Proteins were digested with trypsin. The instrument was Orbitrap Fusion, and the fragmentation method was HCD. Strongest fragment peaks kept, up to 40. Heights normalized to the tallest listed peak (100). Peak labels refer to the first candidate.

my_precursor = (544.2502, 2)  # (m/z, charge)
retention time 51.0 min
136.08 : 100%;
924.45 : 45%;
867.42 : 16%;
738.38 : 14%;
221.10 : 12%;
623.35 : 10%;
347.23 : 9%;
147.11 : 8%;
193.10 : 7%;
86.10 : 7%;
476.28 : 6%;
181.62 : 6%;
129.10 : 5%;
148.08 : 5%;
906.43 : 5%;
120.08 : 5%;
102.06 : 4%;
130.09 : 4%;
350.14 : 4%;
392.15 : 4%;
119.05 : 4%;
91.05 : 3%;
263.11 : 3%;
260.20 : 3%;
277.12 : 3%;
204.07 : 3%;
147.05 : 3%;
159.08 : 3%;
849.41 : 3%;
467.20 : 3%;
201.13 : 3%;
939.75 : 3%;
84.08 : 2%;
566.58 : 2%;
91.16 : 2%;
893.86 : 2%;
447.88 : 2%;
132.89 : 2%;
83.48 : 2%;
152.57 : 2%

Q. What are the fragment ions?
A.
84.08 → K-NH3 immonium
86.10 → L/I immonium
102.06 → E immonium
120.08 → F immonium
129.10 → y1-H2O
130.09 → y1-NH3
136.08 → Y immonium
147.11 → y1
193.10 → a2
201.13 → internal SI
221.10 → b2
260.20 → y2
263.11 → internal DF
277.12 → internal FE
347.23 → y3
350.14 → b3
392.15 → internal EDF
476.28 → y4
623.35 → y5
738.38 → y6
849.41 → y7-H2O
867.42 → y7
906.43 → y8-H2O
924.45 → y8

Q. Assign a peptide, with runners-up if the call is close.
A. YGEDFESIK
Match probability: 99%
Alternatives: none found

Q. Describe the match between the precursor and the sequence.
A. The m/z should be 544.2508 in theory, so the error is -1.0 ppm.

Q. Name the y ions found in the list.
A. y1, y2, y3, y4, y5, y6, y7 and y8.